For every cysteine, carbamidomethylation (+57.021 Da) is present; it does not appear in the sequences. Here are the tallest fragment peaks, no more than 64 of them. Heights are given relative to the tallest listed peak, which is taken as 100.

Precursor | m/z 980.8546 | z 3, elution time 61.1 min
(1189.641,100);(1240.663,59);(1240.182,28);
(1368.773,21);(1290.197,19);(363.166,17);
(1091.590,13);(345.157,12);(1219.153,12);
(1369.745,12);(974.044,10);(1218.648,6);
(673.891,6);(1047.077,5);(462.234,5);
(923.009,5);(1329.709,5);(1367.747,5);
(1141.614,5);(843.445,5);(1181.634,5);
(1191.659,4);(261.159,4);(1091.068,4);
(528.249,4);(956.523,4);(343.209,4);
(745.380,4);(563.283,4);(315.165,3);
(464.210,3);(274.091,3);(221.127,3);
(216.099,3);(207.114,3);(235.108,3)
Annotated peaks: 207.114 = a2 | 216.099 = int. SQ | 235.108 = b2 | 315.165 = int. SQV | 345.157 = b3-18 | 363.166 = b3 | 462.234 = b4 | 563.283 = b5 | 673.891 = y12^2 | 923.009 = y16^2 | 1047.077 = y18^2 | 1189.641 = y21^2 | 1240.182 = y22^2 | 1329.709 = y12-17
Leading candidate: FSQVTPTSFTAQWIAPSVQLTGYRVR (90%)
PTMs: none; Monoisotopic mass: 2939.5294 Da; Error: +4.3 ppm; Explained intensity: 49%; Backbone bonds with an ion: 7 of 25; Measured neutral mass: 2939.542 Da

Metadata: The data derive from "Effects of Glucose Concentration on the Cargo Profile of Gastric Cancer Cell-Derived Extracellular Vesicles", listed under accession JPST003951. Organism of origin: Mus musculus. Recorded for this sample: strain: GAN-KP gastric cancer cells; material: extracellular vesicles from conditioned medium. The digestion used trypsin. Which instrument? Q Exactive.